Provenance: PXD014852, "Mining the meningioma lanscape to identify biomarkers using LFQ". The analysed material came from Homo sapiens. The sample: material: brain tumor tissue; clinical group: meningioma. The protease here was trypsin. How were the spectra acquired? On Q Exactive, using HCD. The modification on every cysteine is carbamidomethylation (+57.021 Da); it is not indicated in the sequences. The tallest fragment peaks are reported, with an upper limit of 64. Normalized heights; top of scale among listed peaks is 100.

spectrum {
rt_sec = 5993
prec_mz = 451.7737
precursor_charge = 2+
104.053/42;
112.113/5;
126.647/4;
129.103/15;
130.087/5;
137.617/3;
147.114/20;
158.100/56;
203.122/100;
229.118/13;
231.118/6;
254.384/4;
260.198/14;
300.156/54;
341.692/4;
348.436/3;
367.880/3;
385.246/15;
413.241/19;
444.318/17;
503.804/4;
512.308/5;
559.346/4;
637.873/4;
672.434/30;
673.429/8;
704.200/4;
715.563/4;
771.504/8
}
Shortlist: {"MVLDALIK": "firm"}
Share of listed intensity explained: 74%
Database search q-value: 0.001
Protein match: Succinate dehydrogenase [ubiquinone] iron-sulfur subunit, mitochondrial (SDHB, P21912)
Protein positions: 71-78
Organism: Homo sapiens
Cleavage: one end was not made by the enzyme
Ions assigned: 104.053 is Imm-M, 129.103 is y1-H2O, 130.087 is y1-NH3, 147.114 is y1, 203.122 is a2, 229.118 is internal-LD, 231.118 is b2, 260.198 is y2, 300.156 is internal-LDA, 413.241 is internal-LDAL, 444.318 is y4, 559.346 is y5, 672.434 is y6, 771.504 is y7